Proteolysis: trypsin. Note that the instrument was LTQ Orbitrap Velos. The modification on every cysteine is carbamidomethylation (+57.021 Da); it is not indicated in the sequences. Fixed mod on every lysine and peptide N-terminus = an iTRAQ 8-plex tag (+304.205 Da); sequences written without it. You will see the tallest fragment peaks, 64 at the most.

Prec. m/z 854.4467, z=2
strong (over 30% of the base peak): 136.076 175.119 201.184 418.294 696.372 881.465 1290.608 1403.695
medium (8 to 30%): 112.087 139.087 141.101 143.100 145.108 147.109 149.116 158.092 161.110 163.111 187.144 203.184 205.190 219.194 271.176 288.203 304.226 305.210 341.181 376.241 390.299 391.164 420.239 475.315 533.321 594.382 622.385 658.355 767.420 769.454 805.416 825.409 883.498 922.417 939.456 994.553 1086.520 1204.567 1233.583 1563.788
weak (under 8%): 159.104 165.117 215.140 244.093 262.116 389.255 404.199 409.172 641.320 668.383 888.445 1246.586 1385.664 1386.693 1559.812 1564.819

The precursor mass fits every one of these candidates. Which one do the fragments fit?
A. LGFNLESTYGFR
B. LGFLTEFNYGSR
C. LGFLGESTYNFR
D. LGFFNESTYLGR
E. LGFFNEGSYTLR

The answer is E, LGFFNEGSYTLR.

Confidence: 0.99
Annotated peaks: 175.119 (y1), 696.372 (y6), 1290.608 (y11), 418.294 (b1), 136.076 (imm. Y), 475.315 (b2), 305.210 (tag ion), 1086.520 (y9), 939.456 (y8), 271.176 (y2-17), 288.203 (y2), 158.092 (y1-17), 112.087 (imm. R-17), 622.385 (b3), 1233.583 (y10), 825.409 (y7), 390.299 (a1), 391.164 (int. FNE), 922.417 (y8-17), 187.144 (int. TL-28), 883.498 (b5), 769.454 (b4), 404.199 (y7-18^2), 244.093 (int. NE), 215.140 (int. TL), 262.116 (int. FN), 389.255 (y3), 409.172 (int. GSYT)